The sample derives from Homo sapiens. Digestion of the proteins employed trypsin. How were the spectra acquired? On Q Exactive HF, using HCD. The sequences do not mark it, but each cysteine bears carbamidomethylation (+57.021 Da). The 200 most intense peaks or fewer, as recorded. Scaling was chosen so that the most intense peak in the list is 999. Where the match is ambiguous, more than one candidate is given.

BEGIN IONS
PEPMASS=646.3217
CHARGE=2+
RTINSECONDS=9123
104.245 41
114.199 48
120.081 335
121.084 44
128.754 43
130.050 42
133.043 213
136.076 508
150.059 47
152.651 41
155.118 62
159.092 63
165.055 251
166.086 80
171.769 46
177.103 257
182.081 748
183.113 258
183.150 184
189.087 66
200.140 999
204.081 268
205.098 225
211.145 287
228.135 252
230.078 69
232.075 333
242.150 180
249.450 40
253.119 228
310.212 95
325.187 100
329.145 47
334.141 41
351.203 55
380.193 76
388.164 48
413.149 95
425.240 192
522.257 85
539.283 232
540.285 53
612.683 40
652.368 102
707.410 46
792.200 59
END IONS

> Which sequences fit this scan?
NLPLVDNICAY
How sure: 99%

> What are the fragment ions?
133.043: C(cam) immonium | 136.076: Y immonium | 182.081: y1 | 183.150: int LP-CO | 200.140: a2 | 204.081: int CA-CO | 211.145: int LP | 228.135: b2 | 230.078: int DN | 232.075: int CA | 253.119: y2 | 310.212: int PLV | 325.187: b3 | 329.145: int VDN | 388.164: int NIC | 413.149: y3 | 425.240: int PLVD | 539.283: int PLVDN | 540.285: int PLVDN isotope | 652.368: b6

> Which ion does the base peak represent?
Ion: a2. m/z: 200.140. Corresponds to the first 2 residues (NL), charge 1+, minus CO.

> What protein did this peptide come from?
Fatty acid CoA ligase Acsl3 (ACSL3, O95573), residues 603 to 613.